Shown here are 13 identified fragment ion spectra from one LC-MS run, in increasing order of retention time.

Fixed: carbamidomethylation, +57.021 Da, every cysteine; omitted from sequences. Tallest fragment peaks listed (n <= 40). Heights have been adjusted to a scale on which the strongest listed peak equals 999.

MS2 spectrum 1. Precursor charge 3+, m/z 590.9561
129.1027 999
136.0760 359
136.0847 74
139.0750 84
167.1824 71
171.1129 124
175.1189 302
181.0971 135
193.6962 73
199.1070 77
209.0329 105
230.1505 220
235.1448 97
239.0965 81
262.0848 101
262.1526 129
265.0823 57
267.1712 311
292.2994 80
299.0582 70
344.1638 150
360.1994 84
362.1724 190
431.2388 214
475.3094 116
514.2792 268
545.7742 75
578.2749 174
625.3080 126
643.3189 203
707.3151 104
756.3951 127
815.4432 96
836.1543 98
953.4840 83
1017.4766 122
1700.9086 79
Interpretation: TKPTYVGGM[Oxidation]LEM[Oxidation]ANAR
Assignment confidence: 90%
Mass error: +1.4 ppm
Cleavages seen: 6 of 15
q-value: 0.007
Assignments: 136.0760 immonium Y | 175.1189 y1 | 230.1505 b2 | 262.0848 internal GGM[Oxidation] | 344.1638 internal PTY-H2O | 360.1994 y3 | 362.1724 internal PTY | 431.2388 y4 | 578.2749 y5 | 643.3189 y6-CH4SO | 707.3151 y6 | 1017.4766 y10-CH4SO

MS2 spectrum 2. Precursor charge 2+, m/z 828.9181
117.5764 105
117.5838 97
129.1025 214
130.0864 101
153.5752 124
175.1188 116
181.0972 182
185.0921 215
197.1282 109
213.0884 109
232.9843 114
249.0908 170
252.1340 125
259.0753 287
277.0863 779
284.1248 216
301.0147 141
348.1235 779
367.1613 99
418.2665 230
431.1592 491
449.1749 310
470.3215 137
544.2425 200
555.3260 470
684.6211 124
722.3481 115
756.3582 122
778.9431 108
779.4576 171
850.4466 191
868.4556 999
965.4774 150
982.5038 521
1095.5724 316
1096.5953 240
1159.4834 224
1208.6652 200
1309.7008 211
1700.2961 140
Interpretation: M[Oxidation]EATLLNPSEHGLTK
Assignment confidence: 99%
Mass error: +1.7 ppm
Cleavages seen: 8 of 14
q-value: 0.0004
Assignments: 129.1025 y1-H2O | 130.0864 y1-NH3 | 185.0921 internal PS | 213.0884 b2-CH4SO | 249.0908 a2 | 259.0753 b2-H2O | 277.0863 b2 | 284.1248 b3-CH4SO | 348.1235 b3 | 418.2665 y4 | 431.1592 b4-H2O | 449.1749 b4 | 544.2425 b5-H2O | 555.3260 y5 | 850.4466 y8-H2O | 868.4556 y8 | 965.4774 y9-NH3 | 982.5038 y9 | 1095.5724 y10 | 1208.6652 y11

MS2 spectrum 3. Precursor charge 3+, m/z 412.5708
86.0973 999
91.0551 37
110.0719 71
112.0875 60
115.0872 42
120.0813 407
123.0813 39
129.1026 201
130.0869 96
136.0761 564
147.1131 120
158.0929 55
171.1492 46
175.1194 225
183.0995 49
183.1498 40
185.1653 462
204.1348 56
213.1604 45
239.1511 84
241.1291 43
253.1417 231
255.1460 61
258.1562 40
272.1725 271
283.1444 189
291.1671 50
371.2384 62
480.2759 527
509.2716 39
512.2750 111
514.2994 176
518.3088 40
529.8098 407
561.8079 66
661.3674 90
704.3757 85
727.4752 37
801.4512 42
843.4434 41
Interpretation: LVVRGEFLM[Oxidation]R
Assignment confidence: 90%
Mass error: +4.0 ppm
Cleavages seen: 3 of 9
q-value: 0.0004
Assignments: 86.0973 immonium L/I | 112.0875 immonium R-NH3 | 120.0813 immonium F | 158.0929 y1-NH3 | 175.1194 y1 | 185.1653 a2 | 213.1604 b2 | 258.1562 y2-CH4SO | 283.1444 y4-NH3 2+ | 371.2384 y3-CH4SO | 480.2759 y8-CH4SO 2+ | 512.2750 y8 2+ | 518.3088 y4-CH4SO | 529.8098 y9-CH4SO 2+ | 561.8079 y9 2+ | 704.3757 y6-CH4SO

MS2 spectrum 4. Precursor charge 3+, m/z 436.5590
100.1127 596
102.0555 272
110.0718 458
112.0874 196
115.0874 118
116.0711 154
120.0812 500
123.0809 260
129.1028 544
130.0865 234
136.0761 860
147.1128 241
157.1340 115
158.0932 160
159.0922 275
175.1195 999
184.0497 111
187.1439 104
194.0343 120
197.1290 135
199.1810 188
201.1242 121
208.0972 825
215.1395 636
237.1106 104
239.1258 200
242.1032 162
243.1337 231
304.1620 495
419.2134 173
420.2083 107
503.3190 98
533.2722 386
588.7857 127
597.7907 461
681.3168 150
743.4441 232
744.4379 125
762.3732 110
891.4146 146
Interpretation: IELDRTFEER
Assignment confidence: 99%
Mass error: +2.6 ppm
Cleavages seen: 6 of 9
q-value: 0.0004
Assignments: 102.0555 immonium E | 112.0874 immonium R-NH3 | 120.0812 immonium F | 158.0932 y1-NH3 | 175.1195 y1 | 208.0972 y3-H2O 2+ | 215.1395 a2 | 243.1337 b2 | 304.1620 y2 | 419.2134 y6 2+ | 533.2722 y8 2+ | 588.7857 y9-H2O 2+ | 597.7907 y9 2+ | 681.3168 y5

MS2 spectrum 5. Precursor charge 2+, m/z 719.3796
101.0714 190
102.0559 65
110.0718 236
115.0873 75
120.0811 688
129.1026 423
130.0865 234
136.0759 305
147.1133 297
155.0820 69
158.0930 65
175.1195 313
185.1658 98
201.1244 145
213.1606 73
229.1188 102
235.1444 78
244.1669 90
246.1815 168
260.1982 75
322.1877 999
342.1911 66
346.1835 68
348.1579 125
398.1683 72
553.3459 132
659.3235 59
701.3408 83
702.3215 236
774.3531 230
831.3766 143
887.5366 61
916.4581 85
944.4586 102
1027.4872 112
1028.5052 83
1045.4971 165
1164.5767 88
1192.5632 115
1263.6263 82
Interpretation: RGQGPYDGLTFVK
Assignment confidence: 99%
Mass error: +2.4 ppm
Cleavages seen: 8 of 12
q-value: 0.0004
Assignments: 101.0714 immonium Q | 120.0811 immonium F | 129.1026 y1-H2O | 130.0865 y1-NH3 | 136.0759 immonium Y | 147.1133 y1 | 155.0820 internal GP | 246.1815 y2 | 342.1911 b3 | 659.3235 b6 | 774.3531 b7 | 831.3766 b8 | 916.4581 a9 | 944.4586 b9 | 1027.4872 b10-H2O | 1045.4971 b10 | 1164.5767 a11 | 1192.5632 b11 | 1263.6263 y12-H2O

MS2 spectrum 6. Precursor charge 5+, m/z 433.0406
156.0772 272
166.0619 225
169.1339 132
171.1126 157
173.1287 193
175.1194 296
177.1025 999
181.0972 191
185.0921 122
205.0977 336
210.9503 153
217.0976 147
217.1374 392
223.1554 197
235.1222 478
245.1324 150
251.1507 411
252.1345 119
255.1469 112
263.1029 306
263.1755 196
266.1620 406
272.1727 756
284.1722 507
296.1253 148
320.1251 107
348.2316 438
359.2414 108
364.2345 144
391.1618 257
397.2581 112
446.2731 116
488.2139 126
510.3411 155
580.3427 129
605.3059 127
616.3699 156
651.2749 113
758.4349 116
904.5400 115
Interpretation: AGFDPTAPHLHLGHTVLIHK
Assignment confidence: 90%
Mass error: +3.4 ppm
Cleavages seen: 6 of 19
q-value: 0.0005
Assignments: 266.1620 y2-H2O | 284.1722 y2 | 391.1618 b4 | 397.2581 y3 | 488.2139 b5 | 510.3411 y4 | 904.5400 y8

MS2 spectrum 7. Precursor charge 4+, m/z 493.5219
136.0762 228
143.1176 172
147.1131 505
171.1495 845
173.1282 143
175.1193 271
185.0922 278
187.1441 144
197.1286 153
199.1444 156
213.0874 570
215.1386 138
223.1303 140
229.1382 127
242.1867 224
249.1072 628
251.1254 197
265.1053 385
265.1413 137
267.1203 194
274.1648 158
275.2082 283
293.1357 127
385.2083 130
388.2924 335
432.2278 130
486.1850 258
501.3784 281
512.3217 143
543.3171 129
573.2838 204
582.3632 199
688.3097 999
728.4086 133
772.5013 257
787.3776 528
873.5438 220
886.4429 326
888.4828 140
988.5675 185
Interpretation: VVGRDLMDPDTGDVILKK
Assignment confidence: 99%
Mass error: +4.0 ppm
Cleavages seen: 9 of 17
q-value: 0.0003
Assignments: 147.1131 y1 | 171.1495 a2 | 199.1444 b2 | 275.2082 y2 | 385.2083 internal GDVI | 388.2924 y3 | 486.1850 internal PDTGD | 501.3784 y4 | 543.3171 y10 2+ | 772.5013 y7 | 873.5438 y8 | 886.4429 b8 | 988.5675 y9

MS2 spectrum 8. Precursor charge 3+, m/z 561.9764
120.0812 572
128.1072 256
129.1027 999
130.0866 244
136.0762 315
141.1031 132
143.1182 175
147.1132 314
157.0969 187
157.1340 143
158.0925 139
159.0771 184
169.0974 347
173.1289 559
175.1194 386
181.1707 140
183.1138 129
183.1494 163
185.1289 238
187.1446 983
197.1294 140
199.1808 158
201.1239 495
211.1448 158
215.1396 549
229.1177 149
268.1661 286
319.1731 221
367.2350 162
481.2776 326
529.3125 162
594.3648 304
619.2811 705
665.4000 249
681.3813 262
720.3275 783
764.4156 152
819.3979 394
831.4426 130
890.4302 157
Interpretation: VTPAVVNIAVTGGGEGSR
Assignment confidence: 90%
Mass error: +7.3 ppm
Cleavages seen: 7 of 17
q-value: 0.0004
Assignments: 158.0925 y1-NH3 | 173.1289 a2 | 175.1194 y1 | 183.1138 b2-H2O | 201.1239 b2 | 268.1661 internal PAV | 319.1731 y3 | 367.2350 internal PAVV | 481.2776 internal PAVVN | 594.3648 internal PAVVNI | 619.2811 y7 | 720.3275 y8 | 819.3979 y9 | 890.4302 y10

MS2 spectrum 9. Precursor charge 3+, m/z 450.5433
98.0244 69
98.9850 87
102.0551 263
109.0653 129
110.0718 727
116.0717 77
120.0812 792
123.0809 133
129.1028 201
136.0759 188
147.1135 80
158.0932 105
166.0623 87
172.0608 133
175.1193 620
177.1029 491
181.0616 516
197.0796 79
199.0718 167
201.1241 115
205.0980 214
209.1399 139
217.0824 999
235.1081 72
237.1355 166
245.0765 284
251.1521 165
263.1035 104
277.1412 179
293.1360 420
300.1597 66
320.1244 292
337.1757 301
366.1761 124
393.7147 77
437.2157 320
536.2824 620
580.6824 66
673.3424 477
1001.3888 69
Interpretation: DEGFDIHVFDR
Assignment confidence: 99%
Mass error: +2.4 ppm
Cleavages seen: 6 of 10
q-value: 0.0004
Assignments: 102.0551 immonium E | 110.0718 immonium H | 120.0812 immonium F | 158.0932 y1-NH3 | 175.1193 y1 | 177.1029 internal GF-CO | 205.0980 internal GF | 209.1399 internal HV-CO | 217.0824 a2 | 235.1081 internal FD-CO | 237.1355 internal HV | 245.0765 b2 | 251.1521 internal IH | 263.1035 internal FD | 320.1244 internal GFD | 337.1757 y5 2+ | 366.1761 internal DIH | 393.7147 y6 2+ | 437.2157 y3 | 536.2824 y4 | 673.3424 y5

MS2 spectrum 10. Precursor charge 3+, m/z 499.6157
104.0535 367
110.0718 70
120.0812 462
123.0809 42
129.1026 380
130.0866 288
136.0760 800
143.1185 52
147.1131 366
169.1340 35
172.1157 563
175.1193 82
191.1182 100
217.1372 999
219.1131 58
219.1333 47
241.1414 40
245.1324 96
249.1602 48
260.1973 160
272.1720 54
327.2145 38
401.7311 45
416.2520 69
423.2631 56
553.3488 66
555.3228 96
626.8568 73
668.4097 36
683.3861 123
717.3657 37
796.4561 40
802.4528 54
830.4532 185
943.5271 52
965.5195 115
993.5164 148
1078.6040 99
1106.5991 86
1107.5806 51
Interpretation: MILGRLDQFYLK
Assignment confidence: 90%
Mass error: +2.1 ppm
Cleavages seen: 4 of 11
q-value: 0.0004
Assignments: 104.0535 immonium M | 120.0812 immonium F | 129.1026 y1-H2O | 130.0866 y1-NH3 | 136.0760 immonium Y | 147.1131 y1 | 217.1372 a2 | 245.1324 b2 | 260.1973 y2 | 327.2145 internal LGR | 423.2631 y3 | 626.8568 y10 2+

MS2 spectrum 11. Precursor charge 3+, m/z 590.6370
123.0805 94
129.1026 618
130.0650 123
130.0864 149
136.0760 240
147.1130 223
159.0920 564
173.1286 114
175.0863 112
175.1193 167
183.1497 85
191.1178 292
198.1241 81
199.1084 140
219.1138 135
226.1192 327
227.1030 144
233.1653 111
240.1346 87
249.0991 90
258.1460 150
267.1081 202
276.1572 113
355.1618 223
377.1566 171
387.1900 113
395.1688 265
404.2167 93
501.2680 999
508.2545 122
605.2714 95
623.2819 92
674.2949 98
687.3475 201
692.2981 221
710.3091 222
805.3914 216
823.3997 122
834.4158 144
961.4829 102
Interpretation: EHQIDSILFWPQEK
Assignment confidence: 99%
Mass error: +6.1 ppm
Cleavages seen: 12 of 13
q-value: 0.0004
Assignments: 129.1026 y1-H2O | 130.0864 y1-NH3 | 147.1130 y1 | 159.0920 immonium W | 198.1241 internal PQ-CO | 226.1192 internal PQ | 249.0991 b2-H2O | 258.1460 y2-H2O | 267.1081 b2 | 276.1572 y2 | 355.1618 internal PQE | 377.1566 b3-H2O | 387.1900 y3-NH3 | 395.1688 b3 | 404.2167 y3 | 501.2680 y4 | 508.2545 b4 | 605.2714 b5-H2O | 623.2819 b5 | 687.3475 y5 | 692.2981 b6-H2O | 710.3091 b6 | 805.3914 b7-H2O | 823.3997 b7 | 834.4158 y6

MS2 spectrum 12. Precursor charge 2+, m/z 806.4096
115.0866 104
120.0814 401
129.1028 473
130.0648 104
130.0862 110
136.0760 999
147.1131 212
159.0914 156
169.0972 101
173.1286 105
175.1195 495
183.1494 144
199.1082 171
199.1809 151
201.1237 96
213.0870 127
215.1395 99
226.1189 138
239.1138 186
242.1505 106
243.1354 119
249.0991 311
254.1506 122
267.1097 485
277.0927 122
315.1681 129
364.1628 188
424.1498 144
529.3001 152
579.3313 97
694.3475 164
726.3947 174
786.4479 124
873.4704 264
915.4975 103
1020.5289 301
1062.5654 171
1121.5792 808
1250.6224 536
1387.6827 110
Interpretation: [Gln->pyro-Glu]-QLTSHFEAAQDLLR
Assignment confidence: 90%
Mass error: -0.4 ppm
Cleavages seen: 5 of 13
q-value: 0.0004
Assignments: 120.0814 immonium F | 175.1195 y1 | 694.3475 y12 2+ | 786.4479 y7 | 915.4975 y8 | 1062.5654 y9 | 1387.6827 y12

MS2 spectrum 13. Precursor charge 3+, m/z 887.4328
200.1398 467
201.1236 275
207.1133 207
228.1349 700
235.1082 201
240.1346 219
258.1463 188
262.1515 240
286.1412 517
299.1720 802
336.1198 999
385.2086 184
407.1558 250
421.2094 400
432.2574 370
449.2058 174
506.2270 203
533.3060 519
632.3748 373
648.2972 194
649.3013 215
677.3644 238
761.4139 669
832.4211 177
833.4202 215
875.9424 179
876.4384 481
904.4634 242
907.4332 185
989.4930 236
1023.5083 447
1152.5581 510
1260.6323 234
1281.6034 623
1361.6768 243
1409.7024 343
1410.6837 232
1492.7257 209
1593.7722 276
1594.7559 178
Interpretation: VAYGDIVEGVTM[Oxidation]KEEFDEVTGLSR
Assignment confidence: 99%
Mass error: +3.0 ppm
Cleavages seen: 12 of 23
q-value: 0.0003
Assignments: 258.1463 y5-H2O 2+ | 262.1515 y2 | 286.1412 internal GDI | 336.1198 internal YGD | 385.2086 internal GDIV | 407.1558 internal AYGD | 432.2574 y4 | 449.2058 internal YGDI | 506.2270 b5 | 533.3060 y5 | 632.3748 y6 | 761.4139 y7 | 876.4384 y8 | 907.4332 y16 2+ | 1023.5083 y9 | 1152.5581 y10 | 1281.6034 y11 | 1361.6768 b13-H2O | 1409.7024 y12 | 1492.7257 y13-CH4SO | 1593.7722 y14-CH4SO

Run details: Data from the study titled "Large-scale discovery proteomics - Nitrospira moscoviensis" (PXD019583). The material is from Nitrospira moscoviensis. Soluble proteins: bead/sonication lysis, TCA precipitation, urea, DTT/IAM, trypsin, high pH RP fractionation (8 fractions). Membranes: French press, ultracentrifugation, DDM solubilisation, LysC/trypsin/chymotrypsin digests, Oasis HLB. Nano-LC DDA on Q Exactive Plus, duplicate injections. Sample conditions: strain: M-1; genome: NZ_CP011801.1; material: cells; medium: NOB mineral salts medium with nitrite; setting: membrane bioreactor, steady state; extract: membrane protein fraction (DDM solubilised). Protease used: trypsin.